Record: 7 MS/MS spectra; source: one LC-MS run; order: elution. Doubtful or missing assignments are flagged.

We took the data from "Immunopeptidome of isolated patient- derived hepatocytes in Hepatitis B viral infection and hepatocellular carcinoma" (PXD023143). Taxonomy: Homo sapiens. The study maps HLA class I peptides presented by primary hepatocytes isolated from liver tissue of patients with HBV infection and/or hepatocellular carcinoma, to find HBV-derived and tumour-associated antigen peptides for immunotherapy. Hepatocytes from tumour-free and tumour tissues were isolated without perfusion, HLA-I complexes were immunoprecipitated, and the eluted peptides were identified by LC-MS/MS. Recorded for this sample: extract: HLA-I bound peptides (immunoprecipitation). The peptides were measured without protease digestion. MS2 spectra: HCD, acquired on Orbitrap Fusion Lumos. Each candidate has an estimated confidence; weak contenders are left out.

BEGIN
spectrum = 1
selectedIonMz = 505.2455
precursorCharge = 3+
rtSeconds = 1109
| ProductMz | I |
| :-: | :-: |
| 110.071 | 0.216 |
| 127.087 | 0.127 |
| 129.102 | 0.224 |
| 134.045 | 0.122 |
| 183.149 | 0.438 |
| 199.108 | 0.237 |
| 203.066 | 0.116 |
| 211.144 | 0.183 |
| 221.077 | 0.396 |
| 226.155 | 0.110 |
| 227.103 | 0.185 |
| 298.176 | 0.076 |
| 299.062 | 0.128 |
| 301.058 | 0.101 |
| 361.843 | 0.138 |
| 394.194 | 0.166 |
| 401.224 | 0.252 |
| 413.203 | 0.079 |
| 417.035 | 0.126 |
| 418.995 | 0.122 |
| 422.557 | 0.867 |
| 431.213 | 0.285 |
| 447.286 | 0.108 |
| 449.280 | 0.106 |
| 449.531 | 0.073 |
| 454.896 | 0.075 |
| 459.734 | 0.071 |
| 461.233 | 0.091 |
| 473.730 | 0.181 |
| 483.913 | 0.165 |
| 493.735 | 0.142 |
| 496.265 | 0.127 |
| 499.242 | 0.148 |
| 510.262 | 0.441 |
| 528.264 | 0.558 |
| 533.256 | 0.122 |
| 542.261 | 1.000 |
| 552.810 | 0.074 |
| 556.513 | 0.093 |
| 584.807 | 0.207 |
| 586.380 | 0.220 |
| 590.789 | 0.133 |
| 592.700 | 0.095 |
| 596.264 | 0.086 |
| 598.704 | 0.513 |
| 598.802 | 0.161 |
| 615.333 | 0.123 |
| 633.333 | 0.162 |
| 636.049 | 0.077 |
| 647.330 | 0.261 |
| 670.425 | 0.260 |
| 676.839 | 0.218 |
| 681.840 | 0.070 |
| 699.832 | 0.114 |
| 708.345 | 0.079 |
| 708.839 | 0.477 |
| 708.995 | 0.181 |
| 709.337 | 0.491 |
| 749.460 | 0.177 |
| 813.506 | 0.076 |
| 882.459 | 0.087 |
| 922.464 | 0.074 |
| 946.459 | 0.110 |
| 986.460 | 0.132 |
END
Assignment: PPKTHM(+15.99)THHPISD, probability 0.98
Stretches of unproven order: P2-K3, T4-M6, T7-H8
Fragment annotation: imm. H at 110.071, y1 at 134.045, y2-H2O at 203.066, y2 at 221.077, int PIS at 298.176, y4-H2O at 413.203, y4 at 431.213, b8++ at 473.730, precursor-CH4SO+++ at 483.913, precursor-H2O+++ at 499.242, b9-H2O++ at 533.256, b9++ at 542.261, b10++ at 590.789, y10++ at 596.264, b11++ at 647.330, y12-CH4SO++ at 676.839, b12-H2O++ at 681.840, y12-H2O++ at 699.832, b6 at 708.345, y12++ at 708.839, y12++ M+1 at 709.337, b8-CH4SO at 882.459, b8 at 946.459

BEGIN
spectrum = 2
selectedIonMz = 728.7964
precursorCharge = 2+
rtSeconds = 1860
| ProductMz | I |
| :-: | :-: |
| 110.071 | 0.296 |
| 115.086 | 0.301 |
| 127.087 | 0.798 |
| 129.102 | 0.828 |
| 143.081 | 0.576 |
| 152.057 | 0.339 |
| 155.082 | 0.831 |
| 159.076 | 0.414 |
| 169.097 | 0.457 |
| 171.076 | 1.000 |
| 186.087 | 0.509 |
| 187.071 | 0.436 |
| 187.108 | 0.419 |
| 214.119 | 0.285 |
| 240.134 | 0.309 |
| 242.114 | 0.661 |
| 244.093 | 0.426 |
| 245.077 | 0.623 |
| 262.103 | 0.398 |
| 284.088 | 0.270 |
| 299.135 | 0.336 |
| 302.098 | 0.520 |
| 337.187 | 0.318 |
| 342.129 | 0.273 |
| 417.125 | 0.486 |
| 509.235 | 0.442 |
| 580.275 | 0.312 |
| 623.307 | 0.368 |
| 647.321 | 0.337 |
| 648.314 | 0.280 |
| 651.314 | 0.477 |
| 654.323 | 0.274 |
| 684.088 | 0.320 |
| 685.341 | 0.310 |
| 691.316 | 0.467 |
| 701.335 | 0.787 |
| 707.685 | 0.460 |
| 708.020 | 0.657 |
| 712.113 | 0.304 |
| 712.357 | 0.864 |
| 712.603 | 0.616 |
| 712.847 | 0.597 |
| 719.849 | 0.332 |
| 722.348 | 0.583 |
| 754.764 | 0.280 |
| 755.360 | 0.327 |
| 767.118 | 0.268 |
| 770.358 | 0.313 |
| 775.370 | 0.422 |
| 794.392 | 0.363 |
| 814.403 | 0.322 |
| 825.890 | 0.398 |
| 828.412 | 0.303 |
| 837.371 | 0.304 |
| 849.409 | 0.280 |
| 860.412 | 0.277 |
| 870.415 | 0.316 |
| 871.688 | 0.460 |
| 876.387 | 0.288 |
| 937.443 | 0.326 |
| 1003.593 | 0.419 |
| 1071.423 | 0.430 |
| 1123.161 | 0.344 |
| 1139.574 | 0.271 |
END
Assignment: AAADGPPAADGEDGQD, probability 0.98
Stretches of unproven order: D4-G5, G11-G14, Q15-D16
Fragment annotation: a2 at 115.086, b2 at 143.081, b3 at 214.119, int PAA at 240.134, y2-H2O at 244.093, y2-NH3 at 245.077, y2 at 262.103, y3-NH3 at 302.098, int PPAA at 337.187, y4-NH3 at 417.125, int PPAADG at 509.235, b7 at 580.275, b8 at 651.314, b9 at 722.348, b10 at 837.371, b11-H2O at 876.387, y11 at 1071.423

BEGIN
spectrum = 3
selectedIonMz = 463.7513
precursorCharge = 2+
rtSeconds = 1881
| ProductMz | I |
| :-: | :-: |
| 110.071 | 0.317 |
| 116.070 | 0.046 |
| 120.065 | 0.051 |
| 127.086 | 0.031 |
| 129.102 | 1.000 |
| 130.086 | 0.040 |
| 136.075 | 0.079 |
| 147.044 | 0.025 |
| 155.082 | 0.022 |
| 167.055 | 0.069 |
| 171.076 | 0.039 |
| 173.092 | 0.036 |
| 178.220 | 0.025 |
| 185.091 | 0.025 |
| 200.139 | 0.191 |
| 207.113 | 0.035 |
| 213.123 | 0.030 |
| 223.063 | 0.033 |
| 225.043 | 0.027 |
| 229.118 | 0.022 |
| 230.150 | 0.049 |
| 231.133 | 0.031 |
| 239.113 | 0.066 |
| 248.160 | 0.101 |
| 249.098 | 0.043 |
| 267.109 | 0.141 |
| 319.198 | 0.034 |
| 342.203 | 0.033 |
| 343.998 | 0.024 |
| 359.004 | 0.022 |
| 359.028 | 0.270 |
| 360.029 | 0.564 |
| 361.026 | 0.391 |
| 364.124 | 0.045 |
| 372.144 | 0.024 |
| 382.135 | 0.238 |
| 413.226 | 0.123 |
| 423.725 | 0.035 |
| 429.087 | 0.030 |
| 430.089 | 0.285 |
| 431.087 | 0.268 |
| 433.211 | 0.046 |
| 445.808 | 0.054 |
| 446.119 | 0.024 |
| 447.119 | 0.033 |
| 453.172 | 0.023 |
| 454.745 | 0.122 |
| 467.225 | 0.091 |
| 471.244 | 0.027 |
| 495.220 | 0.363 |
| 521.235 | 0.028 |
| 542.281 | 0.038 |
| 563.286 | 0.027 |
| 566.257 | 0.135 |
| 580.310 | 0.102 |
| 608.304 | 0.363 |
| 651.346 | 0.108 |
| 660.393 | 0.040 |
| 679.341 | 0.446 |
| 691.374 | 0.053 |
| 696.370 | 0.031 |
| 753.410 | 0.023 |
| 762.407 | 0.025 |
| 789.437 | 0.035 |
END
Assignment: HEDILAKT, probability 0.98
Stretches of unproven order: none
Fragment annotation: imm. H at 110.071, y1 at 120.065, y2-H2O at 230.150, y2-NH3 at 231.133, a2 at 239.113, y2 at 248.160, b2-H2O at 249.098, b2 at 267.109, y3 at 319.198, int DIL at 342.203, b3-H2O at 364.124, b3 at 382.135, precursor-H2O++ at 454.745, a4 at 467.225, int EDIL at 471.244, b4 at 495.220, a5 at 580.310, b5 at 608.304, a6 at 651.346, y6 at 660.393, b6 at 679.341, y7 at 789.437

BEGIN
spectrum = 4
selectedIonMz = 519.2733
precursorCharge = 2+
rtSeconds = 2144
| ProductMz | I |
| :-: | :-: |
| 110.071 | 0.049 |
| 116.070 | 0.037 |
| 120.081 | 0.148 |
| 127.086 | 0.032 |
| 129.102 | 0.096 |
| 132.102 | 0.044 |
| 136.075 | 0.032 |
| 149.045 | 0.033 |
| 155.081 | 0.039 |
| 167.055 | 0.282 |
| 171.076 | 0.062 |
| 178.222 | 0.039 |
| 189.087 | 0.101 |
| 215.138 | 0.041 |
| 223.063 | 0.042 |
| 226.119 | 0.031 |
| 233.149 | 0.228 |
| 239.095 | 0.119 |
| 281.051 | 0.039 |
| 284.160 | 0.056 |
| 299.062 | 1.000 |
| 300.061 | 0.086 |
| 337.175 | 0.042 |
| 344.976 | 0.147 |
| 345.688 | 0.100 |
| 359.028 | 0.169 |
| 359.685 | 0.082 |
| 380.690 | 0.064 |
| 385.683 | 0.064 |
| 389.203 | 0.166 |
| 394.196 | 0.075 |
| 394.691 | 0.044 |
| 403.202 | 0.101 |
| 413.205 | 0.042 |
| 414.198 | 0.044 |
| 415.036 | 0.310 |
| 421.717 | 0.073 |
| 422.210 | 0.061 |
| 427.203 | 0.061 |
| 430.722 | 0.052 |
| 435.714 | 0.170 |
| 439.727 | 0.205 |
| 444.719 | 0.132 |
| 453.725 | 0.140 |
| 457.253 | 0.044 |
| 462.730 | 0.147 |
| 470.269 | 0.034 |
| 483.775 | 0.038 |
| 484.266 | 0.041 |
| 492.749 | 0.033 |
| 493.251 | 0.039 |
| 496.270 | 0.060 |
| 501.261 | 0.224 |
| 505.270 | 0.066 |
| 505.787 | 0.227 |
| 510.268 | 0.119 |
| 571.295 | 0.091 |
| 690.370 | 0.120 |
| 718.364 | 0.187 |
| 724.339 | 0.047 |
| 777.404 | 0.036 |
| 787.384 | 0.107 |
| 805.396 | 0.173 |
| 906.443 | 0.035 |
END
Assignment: GRDKNFSTL, probability 0.90
Stretches of unproven order: G1-K4
Fragment annotation: imm. F at 120.081, y1 at 132.102, y2-H2O at 215.138, y2 at 233.149, b6++ at 359.685, b7-H2O++ at 394.196, b7-NH3++ at 394.691, b7++ at 403.202, b8-H2O++ at 444.719, b8++ at 453.725, b4 at 457.253, precursor-H2O++ at 510.268, b5 at 571.295, a6 at 690.370, b6 at 718.364, a7 at 777.404, b7-H2O at 787.384, b7 at 805.396, b8 at 906.443

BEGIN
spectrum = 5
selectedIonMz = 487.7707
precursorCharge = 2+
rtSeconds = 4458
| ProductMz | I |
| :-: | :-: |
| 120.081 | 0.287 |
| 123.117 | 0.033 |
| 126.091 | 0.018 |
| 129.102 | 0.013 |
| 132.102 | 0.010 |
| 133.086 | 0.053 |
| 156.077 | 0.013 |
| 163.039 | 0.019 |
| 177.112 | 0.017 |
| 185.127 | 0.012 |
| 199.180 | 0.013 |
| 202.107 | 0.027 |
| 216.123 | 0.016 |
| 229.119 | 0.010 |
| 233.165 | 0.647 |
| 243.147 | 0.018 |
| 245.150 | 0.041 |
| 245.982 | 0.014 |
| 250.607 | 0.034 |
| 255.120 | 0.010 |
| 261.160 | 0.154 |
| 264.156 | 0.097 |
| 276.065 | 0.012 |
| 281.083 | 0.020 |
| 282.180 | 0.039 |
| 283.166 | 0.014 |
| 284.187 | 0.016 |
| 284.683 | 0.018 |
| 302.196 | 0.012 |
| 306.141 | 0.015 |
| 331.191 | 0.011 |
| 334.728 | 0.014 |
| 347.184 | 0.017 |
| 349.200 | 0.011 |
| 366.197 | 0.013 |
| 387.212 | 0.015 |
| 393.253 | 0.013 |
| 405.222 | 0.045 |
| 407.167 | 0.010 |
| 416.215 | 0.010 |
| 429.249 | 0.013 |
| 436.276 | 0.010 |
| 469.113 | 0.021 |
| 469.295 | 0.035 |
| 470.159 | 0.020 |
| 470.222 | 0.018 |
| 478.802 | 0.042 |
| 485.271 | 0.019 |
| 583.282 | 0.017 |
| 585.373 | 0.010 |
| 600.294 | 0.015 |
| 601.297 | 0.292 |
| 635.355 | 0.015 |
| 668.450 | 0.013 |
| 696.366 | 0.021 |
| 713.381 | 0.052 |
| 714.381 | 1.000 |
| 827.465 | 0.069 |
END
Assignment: FLINEPNK, probability 0.60
Fragment annotation: imm. F at 120.081, y1-H2O at 129.102, a2 at 233.165, b2-H2O at 243.147, b2 at 261.160, y7-H2O++ at 405.222, y4-NH3 at 470.222, y5-H2O at 583.282, b5-NH3 at 600.294, y5 at 601.297, b6-H2O at 696.366, b6 at 714.381, y7 at 827.465

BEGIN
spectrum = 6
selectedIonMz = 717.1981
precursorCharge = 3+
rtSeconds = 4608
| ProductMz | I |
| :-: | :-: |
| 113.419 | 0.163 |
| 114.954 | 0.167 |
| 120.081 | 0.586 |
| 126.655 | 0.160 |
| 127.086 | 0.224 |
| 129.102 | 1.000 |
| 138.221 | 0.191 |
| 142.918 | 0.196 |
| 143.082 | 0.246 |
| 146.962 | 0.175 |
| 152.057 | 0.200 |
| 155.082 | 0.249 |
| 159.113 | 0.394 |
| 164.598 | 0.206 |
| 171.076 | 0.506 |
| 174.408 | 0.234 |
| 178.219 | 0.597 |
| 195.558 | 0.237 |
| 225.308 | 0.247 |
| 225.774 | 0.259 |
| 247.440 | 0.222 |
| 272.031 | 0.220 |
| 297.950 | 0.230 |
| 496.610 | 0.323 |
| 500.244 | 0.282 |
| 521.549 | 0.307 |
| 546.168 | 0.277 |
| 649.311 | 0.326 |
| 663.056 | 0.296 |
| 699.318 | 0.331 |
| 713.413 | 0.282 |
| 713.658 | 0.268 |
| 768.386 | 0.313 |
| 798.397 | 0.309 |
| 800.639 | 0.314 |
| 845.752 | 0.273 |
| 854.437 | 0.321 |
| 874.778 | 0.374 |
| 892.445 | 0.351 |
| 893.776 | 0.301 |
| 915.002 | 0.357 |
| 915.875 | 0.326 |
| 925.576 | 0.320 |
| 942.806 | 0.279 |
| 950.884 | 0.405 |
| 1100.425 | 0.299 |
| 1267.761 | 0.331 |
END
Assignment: no peptide assigned

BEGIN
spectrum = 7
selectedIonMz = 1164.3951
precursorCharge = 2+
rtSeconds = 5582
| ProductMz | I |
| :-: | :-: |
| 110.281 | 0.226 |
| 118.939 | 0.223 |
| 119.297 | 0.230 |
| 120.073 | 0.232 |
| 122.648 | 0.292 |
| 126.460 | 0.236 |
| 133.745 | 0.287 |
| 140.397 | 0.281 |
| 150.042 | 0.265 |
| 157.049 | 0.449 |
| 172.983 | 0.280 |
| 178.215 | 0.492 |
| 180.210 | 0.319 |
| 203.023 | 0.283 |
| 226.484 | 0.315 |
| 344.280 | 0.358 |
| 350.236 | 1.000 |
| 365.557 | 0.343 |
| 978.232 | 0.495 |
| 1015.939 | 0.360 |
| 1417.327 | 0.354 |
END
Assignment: unidentified